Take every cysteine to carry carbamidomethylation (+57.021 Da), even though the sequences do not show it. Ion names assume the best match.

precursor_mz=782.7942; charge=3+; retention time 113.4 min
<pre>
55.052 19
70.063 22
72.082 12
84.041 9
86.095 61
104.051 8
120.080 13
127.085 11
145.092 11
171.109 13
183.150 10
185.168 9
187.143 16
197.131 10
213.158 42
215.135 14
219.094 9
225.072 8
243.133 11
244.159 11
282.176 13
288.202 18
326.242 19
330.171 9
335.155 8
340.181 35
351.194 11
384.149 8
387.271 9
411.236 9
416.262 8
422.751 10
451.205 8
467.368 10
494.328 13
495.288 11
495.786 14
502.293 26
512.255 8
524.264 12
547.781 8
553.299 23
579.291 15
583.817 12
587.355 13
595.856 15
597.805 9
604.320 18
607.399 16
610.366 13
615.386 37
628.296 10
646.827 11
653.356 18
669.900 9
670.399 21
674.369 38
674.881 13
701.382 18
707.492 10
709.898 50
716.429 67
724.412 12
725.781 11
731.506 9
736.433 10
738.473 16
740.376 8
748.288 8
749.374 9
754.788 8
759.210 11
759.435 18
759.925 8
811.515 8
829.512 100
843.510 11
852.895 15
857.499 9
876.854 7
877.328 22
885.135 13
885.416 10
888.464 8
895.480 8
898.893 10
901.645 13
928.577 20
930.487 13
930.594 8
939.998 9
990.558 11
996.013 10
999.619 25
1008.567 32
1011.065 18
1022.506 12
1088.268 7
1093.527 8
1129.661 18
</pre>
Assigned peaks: 288.202 = y2, 387.271 = y3, 502.293 = y4, 615.386 = y5, 716.429 = y6, 829.512 = y7, 928.577 = y8, 999.619 = y9, 669.900 = y12++, 1011.065 = y19++, 213.158 = b2, 326.242 = b3, 1008.567 = b10, 811.515 = y7-H2O, 990.558 = b10-H2O, 185.168 = a2, 70.063 = imm. P, 72.082 = imm. V, 86.095 = imm. L/I
Top hit: VLLPIANGTEPIEAVITIDVLR
Certainty: near certain, 99%
Explained intensity: 35% | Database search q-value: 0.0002

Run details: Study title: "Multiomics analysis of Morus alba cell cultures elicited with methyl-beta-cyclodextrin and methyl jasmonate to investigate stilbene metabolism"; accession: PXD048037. Species: Morus alba. Protease used: trypsin. Data were collected with CID fragmentation on 6550 iFunnel Q-TOF LC/MS.